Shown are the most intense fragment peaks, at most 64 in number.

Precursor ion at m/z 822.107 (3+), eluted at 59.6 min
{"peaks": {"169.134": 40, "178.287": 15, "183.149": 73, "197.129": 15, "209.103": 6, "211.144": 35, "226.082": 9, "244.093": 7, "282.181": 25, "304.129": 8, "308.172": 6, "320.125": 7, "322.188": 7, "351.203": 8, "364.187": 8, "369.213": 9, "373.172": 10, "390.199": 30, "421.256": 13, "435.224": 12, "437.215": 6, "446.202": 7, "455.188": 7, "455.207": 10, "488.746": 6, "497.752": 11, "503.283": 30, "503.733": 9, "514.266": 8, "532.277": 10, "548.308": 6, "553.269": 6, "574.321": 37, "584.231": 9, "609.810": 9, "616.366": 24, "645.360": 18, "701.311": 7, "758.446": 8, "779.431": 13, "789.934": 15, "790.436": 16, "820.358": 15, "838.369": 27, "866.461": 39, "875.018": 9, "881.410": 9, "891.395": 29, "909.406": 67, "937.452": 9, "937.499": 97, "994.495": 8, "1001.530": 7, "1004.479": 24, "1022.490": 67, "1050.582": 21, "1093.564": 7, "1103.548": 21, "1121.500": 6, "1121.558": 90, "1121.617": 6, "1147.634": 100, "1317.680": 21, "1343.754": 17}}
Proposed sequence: ENTQEVHAIVPVPIASYLLNEK (confidence 0.99)
Mods: none
Theoretical neutral mass: 2463.3009 Da
Explained intensity: 88%
Cleavages seen: 15 of 21
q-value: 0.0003
From protein: Ribonuclease E (rne, P21513)
Location: 434-455
Species: Escherichia coli
Measured neutral mass: 2463.299 Da
Residues whose order the peaks leave open: E1-N2, T3-V6, N20-K22
Fragment ions:
int VP-CO 169.134
int PI-CO 183.149
int VP 197.129
int HA 209.103
int PI 211.144
b(2)-H2O 226.082
b(2) 244.093
int PIA 282.181
int VHA 308.172
int HAI 322.188
int SYL 364.187
int PIAS 369.213
y(3)-NH3 373.172
y(3) 390.199
int VHAI 421.256
int IASY 435.224
int EVHA 437.215
b(8)-H2O++ 446.202
b(4)-H2O 455.188
b(8)++ 455.207
y(4) 503.283
int PIASY 532.277
y(10)++ 574.321
b(5)-H2O 584.231
b(11)++ 609.810
y(5) 616.366
int PIASYL 645.360
b(6) 701.311
y(6) 779.431
b(7)-H2O 820.358
b(7) 838.369
y(7) 866.461
a(8) 881.410
b(8)-H2O 891.395
b(8) 909.406
y(8) 937.499
a(9) 994.495
b(9)-H2O 1004.479
b(9) 1022.490
y(9) 1050.582
a(10) 1093.564
b(10)-H2O 1103.548
b(10) 1121.558
y(10) 1147.634
b(12) 1317.680
y(12) 1343.754

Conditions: Organism(s): Escherichia coli. Sample details: run type: fraction series; strain: K12; material: affinity pull-down eluate from cell lysate; genotype: SPA-tagged yacL; treatment: anti-FLAG pull-down, bait YacL; extract: sulfo-SDA crosslinked tryptic peptides, peptide size exclusion fraction; fraction: SEC fraction 07. Digest: trypsin. What were the spectra measured on? Orbitrap Fusion Lumos.